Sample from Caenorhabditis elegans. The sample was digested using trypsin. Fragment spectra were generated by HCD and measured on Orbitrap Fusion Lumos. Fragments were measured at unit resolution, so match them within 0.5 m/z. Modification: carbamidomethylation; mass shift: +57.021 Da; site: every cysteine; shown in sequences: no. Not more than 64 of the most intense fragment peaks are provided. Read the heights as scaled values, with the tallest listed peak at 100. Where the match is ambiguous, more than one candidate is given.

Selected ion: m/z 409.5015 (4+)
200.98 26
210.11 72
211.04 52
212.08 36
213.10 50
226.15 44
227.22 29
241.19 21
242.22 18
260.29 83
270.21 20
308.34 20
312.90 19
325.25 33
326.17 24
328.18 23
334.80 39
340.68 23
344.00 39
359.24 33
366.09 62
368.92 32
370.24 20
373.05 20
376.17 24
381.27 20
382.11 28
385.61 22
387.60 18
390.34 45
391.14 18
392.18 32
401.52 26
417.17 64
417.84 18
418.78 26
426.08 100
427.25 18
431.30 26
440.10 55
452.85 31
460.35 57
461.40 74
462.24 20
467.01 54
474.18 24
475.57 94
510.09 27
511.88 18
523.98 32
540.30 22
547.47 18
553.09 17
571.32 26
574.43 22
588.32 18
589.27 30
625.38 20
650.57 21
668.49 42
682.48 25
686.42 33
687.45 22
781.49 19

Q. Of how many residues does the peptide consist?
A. 15 residues in total.

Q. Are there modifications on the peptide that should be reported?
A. No, none.

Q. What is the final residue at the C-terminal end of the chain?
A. K, lysine.

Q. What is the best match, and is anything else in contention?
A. APTKKVPQVPETVLK, high

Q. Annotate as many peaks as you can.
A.
260.29 → y2
359.24 → y3
460.35 → y4
589.27 → y5
686.42 → y6
270.21 → b3
625.38 → b6
426.08 → b8^2+
475.57 → b9^2+
523.98 → b10^2+
588.32 → b11^2+
571.32 → y5-18
381.27 → b4-17